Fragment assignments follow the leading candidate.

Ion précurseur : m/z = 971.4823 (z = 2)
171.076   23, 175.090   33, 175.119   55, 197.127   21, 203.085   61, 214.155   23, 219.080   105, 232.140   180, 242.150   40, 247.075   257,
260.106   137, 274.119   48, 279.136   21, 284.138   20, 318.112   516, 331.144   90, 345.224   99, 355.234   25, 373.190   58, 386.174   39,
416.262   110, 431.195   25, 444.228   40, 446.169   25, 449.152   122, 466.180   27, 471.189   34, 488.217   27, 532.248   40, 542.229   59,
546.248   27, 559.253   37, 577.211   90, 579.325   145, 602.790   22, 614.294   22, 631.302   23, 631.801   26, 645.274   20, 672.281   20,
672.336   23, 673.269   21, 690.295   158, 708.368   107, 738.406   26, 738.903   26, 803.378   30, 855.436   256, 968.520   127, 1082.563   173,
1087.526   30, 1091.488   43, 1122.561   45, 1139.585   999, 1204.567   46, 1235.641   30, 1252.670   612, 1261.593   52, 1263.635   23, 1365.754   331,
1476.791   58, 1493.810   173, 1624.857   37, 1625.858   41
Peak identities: 175.119 y1 | 232.140 y2 | 345.224 y3 | 416.262 y4 | 579.325 y5 | 708.368 y6 | 855.436 y7 | 968.520 y8 | 1082.563 y9 | 1139.585 y10 | 1252.670 y11 | 1365.754 y12 | 1493.810 y13 | 1624.857 y14 | 247.075 b2 | 318.112 b3 | 449.152 b4 | 577.211 b5 | 690.295 b6 | 803.378 b7 | 1087.526 b10 | 1122.561 y10-NH3 | 1235.641 y11-NH3 | 1476.791 y13-NH3 | 738.406 y13-H2O²⁺ | 738.903 y13-NH3²⁺ | 672.281 b6-H2O | 673.269 b6-NH3 | 219.080 a2 | 175.090 int. MA-CO | 203.085 int. MA | 214.155 int. QL-CO | 242.150 int. QL | 260.106 int. MQ | 331.144 int. AMQ | 355.234 int. QLL | 373.190 int. MQL | 444.228 int. AMQL | 1625.858 y14 isotope
Match: DMAMQLLGNLFEYALGR
Confidence: 99%
Modified residues: none | Calculated mass: 1940.9488 Da | Mass error: +0.6 ppm | Matched intensity: 88% | Bond coverage: 15 of 16 | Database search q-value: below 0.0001 | Species: Cupriavidus necator | Neutral mass: 1940.950 Da | Order not shown by the fragments: D1-M2

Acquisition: Organism: Cupriavidus necator H16. Experimental condition: strain: H16 (DSM 428); genome: GCA_000009285.2; material: whole cells; setting: chemostat steady state; medium: minimal medium, ammonium limitation (fructose carbon source); dilution rate: 0.25 per hour. Digestion enzyme: trypsin. The fragmentation method was HCD, and the measurements were made on Q Exactive HF.